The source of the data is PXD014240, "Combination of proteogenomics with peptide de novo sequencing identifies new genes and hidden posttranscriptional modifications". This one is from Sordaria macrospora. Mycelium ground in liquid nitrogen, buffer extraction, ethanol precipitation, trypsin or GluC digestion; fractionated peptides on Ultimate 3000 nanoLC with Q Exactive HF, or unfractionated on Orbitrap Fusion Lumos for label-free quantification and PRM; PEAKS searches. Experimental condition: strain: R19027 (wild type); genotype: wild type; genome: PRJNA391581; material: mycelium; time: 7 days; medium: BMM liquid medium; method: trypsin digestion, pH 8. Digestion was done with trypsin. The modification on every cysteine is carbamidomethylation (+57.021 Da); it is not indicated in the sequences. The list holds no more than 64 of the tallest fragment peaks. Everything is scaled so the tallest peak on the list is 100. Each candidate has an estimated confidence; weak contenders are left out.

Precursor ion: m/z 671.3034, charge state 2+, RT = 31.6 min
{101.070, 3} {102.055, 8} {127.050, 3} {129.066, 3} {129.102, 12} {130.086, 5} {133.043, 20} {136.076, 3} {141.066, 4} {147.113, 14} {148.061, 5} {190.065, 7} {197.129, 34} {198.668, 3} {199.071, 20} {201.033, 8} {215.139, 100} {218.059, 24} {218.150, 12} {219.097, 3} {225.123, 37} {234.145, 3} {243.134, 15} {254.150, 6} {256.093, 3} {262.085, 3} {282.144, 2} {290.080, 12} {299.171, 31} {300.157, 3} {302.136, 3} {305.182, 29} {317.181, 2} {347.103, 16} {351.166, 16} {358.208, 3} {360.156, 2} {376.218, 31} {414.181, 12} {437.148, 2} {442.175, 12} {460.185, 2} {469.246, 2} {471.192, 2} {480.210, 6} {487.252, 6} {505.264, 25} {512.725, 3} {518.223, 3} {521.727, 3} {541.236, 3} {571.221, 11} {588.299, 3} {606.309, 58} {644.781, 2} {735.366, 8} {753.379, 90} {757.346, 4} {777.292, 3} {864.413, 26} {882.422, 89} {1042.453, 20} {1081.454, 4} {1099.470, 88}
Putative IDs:
  ELGCEFTEASAK (0.99)
Error: +0.3 ppm
Explained intensity: 81%
Stretches of unproven order: E1-L2
Fragment annotation: y1 = 147.113; y2 = 218.150; y3 = 305.182; y4 = 376.218; y5 = 505.264; y6 = 606.309; y7 = 753.379; y8 = 882.422; y9 = 1042.453; y9 2+ = 521.727; y10 = 1099.470; b2 = 243.134; b3 = 300.157; b4 = 460.185; y1-H2O = 129.102; y1-NH3 = 130.086; y4-H2O = 358.208; y5-H2O = 487.252; y6-H2O = 588.299; y7-H2O = 735.366; y8-H2O = 864.413; y9-H2O 2+ = 512.725; y10-H2O = 1081.454; y10-H2O 2+ = 541.236; b2-H2O = 225.123; b3-H2O = 282.144; b4-H2O = 442.175; b5-H2O = 571.221; a1 = 102.055; a2 = 215.139; internal GC-CO = 190.065; internal GC = 218.059; internal CE-CO = 262.085; internal CE = 290.080; internal TEA = 302.136; internal GCE = 347.103; internal CEF = 437.148; immonium C(cam) = 133.043